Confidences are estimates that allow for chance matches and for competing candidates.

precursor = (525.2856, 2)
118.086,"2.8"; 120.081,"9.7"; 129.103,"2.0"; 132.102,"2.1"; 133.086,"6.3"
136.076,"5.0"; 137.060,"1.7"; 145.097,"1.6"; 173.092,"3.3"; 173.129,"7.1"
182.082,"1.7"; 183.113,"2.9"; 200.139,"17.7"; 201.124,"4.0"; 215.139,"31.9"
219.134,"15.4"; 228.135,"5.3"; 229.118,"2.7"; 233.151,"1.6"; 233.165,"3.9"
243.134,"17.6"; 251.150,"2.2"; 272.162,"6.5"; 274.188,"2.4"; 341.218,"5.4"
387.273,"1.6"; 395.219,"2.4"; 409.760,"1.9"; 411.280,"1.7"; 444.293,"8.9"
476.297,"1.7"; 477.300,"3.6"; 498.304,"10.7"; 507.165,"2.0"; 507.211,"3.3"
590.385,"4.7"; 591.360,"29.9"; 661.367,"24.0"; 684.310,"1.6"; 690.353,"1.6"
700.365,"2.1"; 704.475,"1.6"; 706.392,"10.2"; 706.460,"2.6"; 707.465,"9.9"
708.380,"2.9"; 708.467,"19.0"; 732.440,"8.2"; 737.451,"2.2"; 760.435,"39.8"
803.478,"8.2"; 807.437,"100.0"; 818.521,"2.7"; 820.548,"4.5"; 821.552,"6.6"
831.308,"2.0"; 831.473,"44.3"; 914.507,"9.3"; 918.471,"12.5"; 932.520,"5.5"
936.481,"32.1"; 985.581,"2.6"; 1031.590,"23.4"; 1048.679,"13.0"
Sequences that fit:
1. IETDFGLRV 99%
Modified residues: none
Error: +1.3 ppm
Intensity explained: 42%
From protein: IgGFc-binding protein (FCGBP, Q9Y6R7)
Protein's organism: Homo sapiens
Observed mass: 1048.557 Da
Peak labels: 118.086 = y1 | 274.188 = y2 | 387.273 = y3 | 444.293 = y4 | 591.360 = y5 | 706.392 = y6 | 807.437 = y7 | 936.481 = y8 | 243.134 = b2 | 395.219 = y7-H2O^2 | 918.471 = y8-H2O | 215.139 = a2 | 120.081 = imm. F

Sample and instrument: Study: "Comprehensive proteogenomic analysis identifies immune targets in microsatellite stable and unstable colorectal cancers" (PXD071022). The sample originates from Homo sapiens. Conditions of this sample: material: primary tumor tissue (large intestine); clinical group: mucinous adenocarcinoma; extract: HLA class I peptides (W6/32 immunoprecipitation). Proteolytic digestion was not part of the sample preparation. The instrument in this experiment was Orbitrap Ascend.